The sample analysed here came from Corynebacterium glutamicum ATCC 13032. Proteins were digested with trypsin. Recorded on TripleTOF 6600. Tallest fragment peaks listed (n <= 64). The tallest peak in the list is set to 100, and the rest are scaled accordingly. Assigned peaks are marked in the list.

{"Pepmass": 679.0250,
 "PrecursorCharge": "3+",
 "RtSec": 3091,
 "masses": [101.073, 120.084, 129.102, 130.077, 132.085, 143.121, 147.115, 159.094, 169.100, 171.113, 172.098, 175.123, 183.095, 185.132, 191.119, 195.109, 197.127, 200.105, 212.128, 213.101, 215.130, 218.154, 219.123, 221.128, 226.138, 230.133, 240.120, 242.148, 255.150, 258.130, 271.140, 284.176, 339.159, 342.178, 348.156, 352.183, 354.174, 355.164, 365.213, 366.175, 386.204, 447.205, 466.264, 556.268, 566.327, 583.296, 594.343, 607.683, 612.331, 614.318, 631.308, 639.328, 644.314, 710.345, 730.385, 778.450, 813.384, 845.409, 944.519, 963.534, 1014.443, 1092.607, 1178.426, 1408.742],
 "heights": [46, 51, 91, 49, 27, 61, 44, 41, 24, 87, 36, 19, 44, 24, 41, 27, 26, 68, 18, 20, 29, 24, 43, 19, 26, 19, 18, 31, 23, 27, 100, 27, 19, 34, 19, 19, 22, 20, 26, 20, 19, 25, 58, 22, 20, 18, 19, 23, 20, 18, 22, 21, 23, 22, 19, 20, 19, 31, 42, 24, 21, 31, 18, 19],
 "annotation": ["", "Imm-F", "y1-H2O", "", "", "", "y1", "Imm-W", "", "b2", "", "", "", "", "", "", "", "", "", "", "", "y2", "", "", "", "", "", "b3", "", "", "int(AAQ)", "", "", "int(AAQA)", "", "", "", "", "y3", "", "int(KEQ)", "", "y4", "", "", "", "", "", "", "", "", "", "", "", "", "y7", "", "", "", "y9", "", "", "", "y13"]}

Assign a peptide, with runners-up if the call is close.
VAAQAWTSKEQGNVVTFAK
Posterior probability: 99%